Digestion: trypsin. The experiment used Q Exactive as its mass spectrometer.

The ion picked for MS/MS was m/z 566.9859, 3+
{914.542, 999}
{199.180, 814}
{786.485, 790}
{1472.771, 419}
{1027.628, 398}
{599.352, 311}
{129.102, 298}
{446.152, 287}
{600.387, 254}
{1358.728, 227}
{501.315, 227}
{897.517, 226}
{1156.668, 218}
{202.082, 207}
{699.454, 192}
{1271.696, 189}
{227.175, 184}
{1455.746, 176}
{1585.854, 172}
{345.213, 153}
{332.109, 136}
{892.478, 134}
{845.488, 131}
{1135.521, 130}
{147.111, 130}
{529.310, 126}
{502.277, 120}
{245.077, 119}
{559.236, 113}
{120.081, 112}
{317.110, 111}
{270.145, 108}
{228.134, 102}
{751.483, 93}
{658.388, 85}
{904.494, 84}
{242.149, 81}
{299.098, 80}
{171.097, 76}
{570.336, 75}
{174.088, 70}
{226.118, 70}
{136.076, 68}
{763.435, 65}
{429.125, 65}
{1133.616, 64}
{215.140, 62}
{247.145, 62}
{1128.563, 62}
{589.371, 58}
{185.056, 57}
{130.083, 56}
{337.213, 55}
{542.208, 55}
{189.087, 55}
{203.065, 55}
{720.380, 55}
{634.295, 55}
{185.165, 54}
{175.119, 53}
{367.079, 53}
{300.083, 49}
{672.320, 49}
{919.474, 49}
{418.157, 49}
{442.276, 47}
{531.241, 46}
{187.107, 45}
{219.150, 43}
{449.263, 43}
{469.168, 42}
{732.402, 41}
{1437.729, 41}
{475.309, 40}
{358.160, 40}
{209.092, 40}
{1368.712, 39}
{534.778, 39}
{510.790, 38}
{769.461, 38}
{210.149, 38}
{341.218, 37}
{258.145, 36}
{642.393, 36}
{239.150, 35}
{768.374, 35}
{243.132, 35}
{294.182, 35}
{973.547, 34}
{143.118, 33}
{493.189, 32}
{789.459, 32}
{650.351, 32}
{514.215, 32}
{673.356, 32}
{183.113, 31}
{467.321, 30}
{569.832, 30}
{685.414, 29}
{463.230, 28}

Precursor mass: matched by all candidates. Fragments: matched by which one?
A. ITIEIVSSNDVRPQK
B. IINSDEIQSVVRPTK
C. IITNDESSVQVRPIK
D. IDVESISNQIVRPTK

B, sequence IINSDEIQSVVRPTK.

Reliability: 0.99
Fragment annotation: 914.542: y8 | 199.180: a2 | 786.485: y7 | 1472.771: y13 | 1027.628: y9 | 129.102: y1-H2O | 446.152: NSDE internal | 600.387: y5 | 1358.728: y12 | 501.315: y4 | 897.517: y8-NH3 | 1156.668: y10 | 202.082: NS internal | 699.454: y6 | 1271.696: y11 | 227.175: b2 | 1455.746: y13-NH3 | 1585.854: y14 | 345.213: y3 | 332.109: SDE internal | 147.111: y1 | 245.077: DE internal | 317.110: NSD internal | 228.134: IN internal | 242.149: IQ internal | 299.098: NSD-H2O internal | 174.088: NS-CO internal | 215.140: EI-CO internal | 185.056: SD-H2O internal | 203.065: SD internal | 672.320: b6 | 442.276: SVVR internal | 187.107: SV internal | 449.263: y8-NH3^2 | 358.160: DEI internal | 769.461: y7-NH3 | 341.218: b3 | 768.374: b7-NH3 | 243.132: EI internal | 569.832: y10-H2O^2